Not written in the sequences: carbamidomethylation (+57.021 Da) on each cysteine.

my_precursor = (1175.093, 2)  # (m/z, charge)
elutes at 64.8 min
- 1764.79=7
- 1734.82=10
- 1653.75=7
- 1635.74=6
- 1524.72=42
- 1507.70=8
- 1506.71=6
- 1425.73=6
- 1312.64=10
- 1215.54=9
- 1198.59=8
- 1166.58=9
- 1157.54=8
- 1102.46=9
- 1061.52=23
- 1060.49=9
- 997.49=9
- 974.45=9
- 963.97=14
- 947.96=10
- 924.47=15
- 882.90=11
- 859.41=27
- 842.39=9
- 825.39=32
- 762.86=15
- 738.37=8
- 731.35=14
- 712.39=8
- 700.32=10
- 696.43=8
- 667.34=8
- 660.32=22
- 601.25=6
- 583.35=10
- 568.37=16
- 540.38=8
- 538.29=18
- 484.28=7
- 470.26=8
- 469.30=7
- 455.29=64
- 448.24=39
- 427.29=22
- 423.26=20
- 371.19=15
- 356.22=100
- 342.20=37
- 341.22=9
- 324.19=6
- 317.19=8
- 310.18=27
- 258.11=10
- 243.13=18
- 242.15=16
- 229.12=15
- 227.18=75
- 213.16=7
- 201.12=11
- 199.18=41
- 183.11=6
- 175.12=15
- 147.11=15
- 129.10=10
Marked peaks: 147.11 y1 +K, 310.18 y2 +Y, 423.26 y3 +L, 538.29 y4 +D, 667.34 y5 +E, 738.37 y6 +A, 825.39 y7 +S, 924.47 y8 +V, 1061.52 y9 +H, 1198.59 y10 +H, 1312.64 y11 +N, 1524.72 y13 +PD, 762.86 y13^2, 1653.75 y14 +E, 947.96 y16^2 +LQ, 997.49 y17^2 +V, 227.18 b2 +IL, 356.22 b3 +E, 455.29 b4 +V, 568.37 b5 +L, 696.43 b6 +Q, 1425.73 b12, 963.97 b17^2, 129.10 y1-H2O, 1506.71 y13-H2O, 1507.70 y13-NH3, 1635.74 y14-H2O, 1764.79 y15-NH3, 882.90 y15-NH3^2, 199.18 a2, 427.29 a4, 540.38 a5, 1166.58 precursor-NH3^2, 201.12 internal-EV-CO, 213.16 internal-VL, 229.12 internal-EV, 242.15 internal-LQ, 243.13 internal-LE, 258.11 internal-QE, 324.19 internal-LEV-H2O, 341.22 internal-VLQ, 342.20 internal-LEV, 371.19 internal-LQE, 470.26 internal-EVLQ, 601.25 internal-PDNHH, 700.32 internal-PDNHHV
Best match: ILEVLQEPDNHHVSAEDLYK
Match confidence: secure
Runners-up: nothing close
Formula: C104H161N27O35; Theoretical neutral mass: 2348.1648 Da; Matched intensity: 79%

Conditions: Protein cleavage by trypsin. Mass spectrometer Q Exactive HF, fragmentation HCD.